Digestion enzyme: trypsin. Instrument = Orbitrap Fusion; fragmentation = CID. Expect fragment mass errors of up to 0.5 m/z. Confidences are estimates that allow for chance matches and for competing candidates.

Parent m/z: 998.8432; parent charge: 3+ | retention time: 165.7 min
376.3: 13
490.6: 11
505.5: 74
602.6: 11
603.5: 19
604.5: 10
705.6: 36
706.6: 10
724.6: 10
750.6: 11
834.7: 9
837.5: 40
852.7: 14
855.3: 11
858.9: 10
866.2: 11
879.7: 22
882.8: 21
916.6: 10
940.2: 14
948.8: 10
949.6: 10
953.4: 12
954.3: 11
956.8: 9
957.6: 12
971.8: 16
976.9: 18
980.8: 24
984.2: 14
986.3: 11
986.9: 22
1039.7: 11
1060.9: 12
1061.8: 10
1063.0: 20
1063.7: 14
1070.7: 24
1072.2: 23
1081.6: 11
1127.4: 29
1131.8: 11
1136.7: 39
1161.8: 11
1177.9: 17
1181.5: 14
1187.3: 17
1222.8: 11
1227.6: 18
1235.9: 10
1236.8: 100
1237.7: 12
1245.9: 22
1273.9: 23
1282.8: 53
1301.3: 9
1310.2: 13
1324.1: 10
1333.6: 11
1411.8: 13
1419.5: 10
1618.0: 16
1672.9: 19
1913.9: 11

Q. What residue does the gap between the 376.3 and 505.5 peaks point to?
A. Observed 129.2, residue mass 129.0, matched to glutamate (E).

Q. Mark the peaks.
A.
m/z 376.3: y1
m/z 505.5: y2
m/z 705.6: y4
m/z 852.7: y5
m/z 953.4: y6
m/z 1081.6: y7
m/z 1070.7: y16^2
m/z 1127.4: y17^2
m/z 1177.9: y18^2
m/z 1282.8: y20^2
m/z 1333.6: y21^2
m/z 1672.9: b15
m/z 1913.9: b17
m/z 957.6: b17^2
m/z 1072.2: b19^2
m/z 1245.9: b22^2
m/z 1310.2: b23^2
m/z 834.7: y5-H2O
m/z 1273.9: y20-H2O^2
m/z 724.6: b7-H2O
m/z 1136.7: b20-H2O^2
m/z 1187.3: b21-H2O^2
m/z 1236.8: b22-H2O^2
m/z 1301.3: b23-H2O^2
m/z 706.6: y4 isotope

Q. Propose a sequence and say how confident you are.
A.
1. (ac)-SAETPITLNMDTQDLQIQTFTVEK(tmt) (0.99)